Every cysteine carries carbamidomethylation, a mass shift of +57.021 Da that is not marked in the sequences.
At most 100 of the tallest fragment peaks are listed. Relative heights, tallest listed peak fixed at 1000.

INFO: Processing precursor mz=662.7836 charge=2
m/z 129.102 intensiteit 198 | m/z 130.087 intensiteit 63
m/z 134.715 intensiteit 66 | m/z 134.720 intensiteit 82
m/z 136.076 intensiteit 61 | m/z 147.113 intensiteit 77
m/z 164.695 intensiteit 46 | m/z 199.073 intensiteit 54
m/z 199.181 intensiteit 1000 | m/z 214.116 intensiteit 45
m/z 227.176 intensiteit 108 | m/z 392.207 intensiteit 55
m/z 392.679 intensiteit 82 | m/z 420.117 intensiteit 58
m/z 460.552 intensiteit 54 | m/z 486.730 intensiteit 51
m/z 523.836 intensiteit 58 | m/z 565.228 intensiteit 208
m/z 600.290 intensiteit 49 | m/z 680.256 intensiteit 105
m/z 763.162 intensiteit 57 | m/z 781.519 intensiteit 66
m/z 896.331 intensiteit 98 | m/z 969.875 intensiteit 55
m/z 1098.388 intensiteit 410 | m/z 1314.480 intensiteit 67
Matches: {"ILSDSEDCEEK": "99%"}
Explained intensity: 69% | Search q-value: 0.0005 | Protein: Bromodomain and WD repeat-containing protein 1 (Brwd1, Q921C3) | Protein positions: 1808-1818 | Observed mass: 1323.553 Da | Order not fixed by the main ion series: S3-D4, S5-E6, C8-E10
Fragment ions: y1-H2O 129.102 | y1-NH3 130.087 | y1 147.113 | a2 199.181 | b2 227.176 | y4 565.228 | y5 680.256 | y7 896.331 | y9 1098.388

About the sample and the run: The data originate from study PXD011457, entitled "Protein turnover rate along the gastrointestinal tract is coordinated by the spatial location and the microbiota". Organism(s): Mus musculus. Enzyme used for proteolysis: trypsin. The technique used to fragment the peptides was HCD.